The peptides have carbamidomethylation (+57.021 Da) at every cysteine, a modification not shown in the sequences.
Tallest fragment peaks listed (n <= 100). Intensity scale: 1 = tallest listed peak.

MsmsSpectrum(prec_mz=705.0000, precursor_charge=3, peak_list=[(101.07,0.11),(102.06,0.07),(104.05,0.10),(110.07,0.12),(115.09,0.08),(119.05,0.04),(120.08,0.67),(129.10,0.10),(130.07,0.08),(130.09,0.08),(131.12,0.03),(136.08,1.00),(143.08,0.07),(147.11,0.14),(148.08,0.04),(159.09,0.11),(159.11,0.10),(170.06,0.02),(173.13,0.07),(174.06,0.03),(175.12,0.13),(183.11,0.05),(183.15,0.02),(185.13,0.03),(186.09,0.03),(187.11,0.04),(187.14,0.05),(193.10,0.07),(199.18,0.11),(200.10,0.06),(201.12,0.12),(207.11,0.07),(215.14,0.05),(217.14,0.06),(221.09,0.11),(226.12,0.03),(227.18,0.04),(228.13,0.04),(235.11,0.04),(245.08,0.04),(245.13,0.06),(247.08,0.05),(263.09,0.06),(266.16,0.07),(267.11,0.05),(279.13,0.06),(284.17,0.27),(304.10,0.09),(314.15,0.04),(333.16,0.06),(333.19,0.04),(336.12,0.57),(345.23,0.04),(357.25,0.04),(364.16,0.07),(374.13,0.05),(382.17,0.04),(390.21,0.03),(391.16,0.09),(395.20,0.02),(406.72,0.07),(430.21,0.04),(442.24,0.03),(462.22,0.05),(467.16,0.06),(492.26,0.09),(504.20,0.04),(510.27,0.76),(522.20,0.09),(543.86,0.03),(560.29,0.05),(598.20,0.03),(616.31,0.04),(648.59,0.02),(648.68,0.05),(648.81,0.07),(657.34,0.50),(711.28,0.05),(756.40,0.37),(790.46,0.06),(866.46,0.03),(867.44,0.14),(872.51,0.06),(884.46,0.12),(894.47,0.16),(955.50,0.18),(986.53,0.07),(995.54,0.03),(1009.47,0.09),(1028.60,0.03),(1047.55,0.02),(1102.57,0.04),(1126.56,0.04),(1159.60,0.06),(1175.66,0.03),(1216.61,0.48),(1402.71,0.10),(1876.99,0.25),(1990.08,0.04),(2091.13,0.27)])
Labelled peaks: 147.11 -> y1 +K, 284.17 -> y2 +H, 207.11 -> y3++ +E, 510.27 -> y4 +P, 657.34 -> y5 +F, 756.40 -> y6 +V, 884.46 -> y7 +Q, 955.50 -> y8 +A, 1102.57 -> y9 +F, 1159.60 -> y10 +G, 1216.61 -> y11 +G, 1402.71 -> y13 +SV, 221.09 -> b2 +YG, 336.12 -> b3 +D, 467.16 -> b4 +M, 598.20 -> b5 +M, 711.28 -> b6 +L, 129.10 -> y1-H2O, 130.09 -> y1-NH3, 266.16 -> y2-H2O, 395.20 -> y3-H2O, 492.26 -> y4-H2O, 866.46 -> y7-H2O, 867.44 -> y7-NH3, 193.10 -> a2, 159.11 -> int SV-CO, 173.13 -> int LS-CO, 183.11 -> int LS-H2O, 187.11 -> int SV, 200.10 -> int AQ, 201.12 -> int LS, 217.14 -> int ML-CO, 228.13 -> int QV, 245.13 -> int ML, 247.08 -> int DM, 263.09 -> int MM, 267.11 -> int EH, 304.10 -> int GDM, 333.16 -> int GGFA, 364.16 -> int PEH, 101.07 -> imm. Q, 102.06 -> imm. E, 104.05 -> imm. M, 110.07 -> imm. H, 120.08 -> imm. F, 136.08 -> imm. Y
Best match: YGDMMLSVGGFAQVFPEHK
Assignment confidence: 99%
Mods: none
Molecular formula: C96H141N23O27S2
Matched intensity: 70%
Bonds covered: 16 of 18
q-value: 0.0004
Observed mass: 2111.978 Da

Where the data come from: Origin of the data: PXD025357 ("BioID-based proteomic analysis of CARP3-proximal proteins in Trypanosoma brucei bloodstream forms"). Origin (species): Trypanosoma brucei. Recorded for this sample: material: cells; time: bloodstream form. Digestion: trypsin. Measured on Q Exactive. Fragment m/z values are singly charged equivalents where a charge could be assigned, and as recorded otherwise.